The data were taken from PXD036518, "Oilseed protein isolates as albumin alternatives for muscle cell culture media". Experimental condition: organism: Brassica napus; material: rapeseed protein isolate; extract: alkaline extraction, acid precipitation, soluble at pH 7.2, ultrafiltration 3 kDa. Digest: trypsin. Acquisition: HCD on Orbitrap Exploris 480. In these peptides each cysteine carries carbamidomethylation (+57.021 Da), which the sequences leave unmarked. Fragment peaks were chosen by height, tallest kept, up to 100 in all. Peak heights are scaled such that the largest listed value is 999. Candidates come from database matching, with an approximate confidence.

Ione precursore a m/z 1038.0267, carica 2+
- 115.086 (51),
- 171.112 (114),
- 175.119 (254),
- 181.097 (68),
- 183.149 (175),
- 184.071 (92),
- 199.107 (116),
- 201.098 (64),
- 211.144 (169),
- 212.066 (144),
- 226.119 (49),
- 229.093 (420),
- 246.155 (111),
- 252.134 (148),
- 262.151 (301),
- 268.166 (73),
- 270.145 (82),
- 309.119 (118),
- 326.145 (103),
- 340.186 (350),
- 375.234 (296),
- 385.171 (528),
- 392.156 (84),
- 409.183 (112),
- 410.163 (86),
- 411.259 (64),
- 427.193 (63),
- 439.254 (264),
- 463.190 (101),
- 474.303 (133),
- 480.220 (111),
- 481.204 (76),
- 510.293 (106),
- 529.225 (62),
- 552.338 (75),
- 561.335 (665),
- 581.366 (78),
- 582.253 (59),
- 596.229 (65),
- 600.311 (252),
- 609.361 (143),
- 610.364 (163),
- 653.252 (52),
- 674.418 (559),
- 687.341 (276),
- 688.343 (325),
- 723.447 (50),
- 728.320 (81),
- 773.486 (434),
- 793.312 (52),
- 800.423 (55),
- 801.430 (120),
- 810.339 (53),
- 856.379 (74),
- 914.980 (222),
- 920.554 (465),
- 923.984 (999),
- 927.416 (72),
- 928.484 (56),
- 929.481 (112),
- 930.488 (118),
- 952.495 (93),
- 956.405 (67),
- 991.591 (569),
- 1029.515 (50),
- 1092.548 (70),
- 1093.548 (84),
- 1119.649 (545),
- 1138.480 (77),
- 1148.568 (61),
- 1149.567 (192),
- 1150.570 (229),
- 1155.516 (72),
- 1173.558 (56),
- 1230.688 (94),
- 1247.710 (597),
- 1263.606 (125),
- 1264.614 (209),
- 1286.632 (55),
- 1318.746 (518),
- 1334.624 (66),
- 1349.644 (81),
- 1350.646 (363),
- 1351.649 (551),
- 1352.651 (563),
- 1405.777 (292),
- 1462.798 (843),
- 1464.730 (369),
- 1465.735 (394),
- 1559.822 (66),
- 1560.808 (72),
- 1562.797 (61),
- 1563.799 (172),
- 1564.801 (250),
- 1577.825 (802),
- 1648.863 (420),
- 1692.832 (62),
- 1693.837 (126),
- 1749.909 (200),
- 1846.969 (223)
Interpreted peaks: 175.119 [y(1) +R], 262.151 [y(2) +S], 375.234 [y(3) +I], 474.303 [y(4) +V], 561.335 [y(5) +S], 674.418 [y(6) +I], 773.486 [y(7) +V], 920.554 [y(8) +F], 991.591 [y(9) +A], 1119.649 [y(10) +Q], 1247.710 [y(11) +Q], 1318.746 [y(12) +A], 1405.777 [y(13) +S], 1462.798 [y(14) +G], 1577.825 [y(15) +D], 1648.863 [y(16) +A], 1749.909 [y(17) +T], 1846.969 [y(18) +P], 923.984 [y(18)++], 229.093 [b(2) +NN], 326.145 [b(3) +P], 427.193 [b(4) +T], 956.405 [b(10)], 1230.688 [y(11)-NH3], 1559.822 [y(15)-H2O], 1560.808 [y(15)-NH3], 914.980 [y(18)-H2O++], 212.066 [b(2)-NH3], 309.119 [b(3)-NH3], 409.183 [b(4)-H2O], 410.163 [b(4)-NH3], 480.220 [b(5)-H2O], 481.204 [b(5)-NH3], 596.229 [b(6)-NH3], 653.252 [b(7)-NH3], 810.339 [b(9)-H2O], 1138.480 [b(12)-NH3], 201.098 [a(2)], 1029.515 [precursor-NH3++], 171.112 [PT-CO internal], 181.097 [PT-H2O internal], 199.107 [PT internal], 252.134 [PTA-H2O internal], 270.145 [PTA internal], 385.171 [PTAD internal], 529.225 [PTADGS internal]
Likeliest peptide: NNPTADGSAQQAFVISVISR [confident]
Mods: none
Theoretical neutral mass: 2074.0443 Da
Precursor mass error: -2.6 ppm
Matched intensity: 60%
Backbone bonds with an ion: 18 of 19
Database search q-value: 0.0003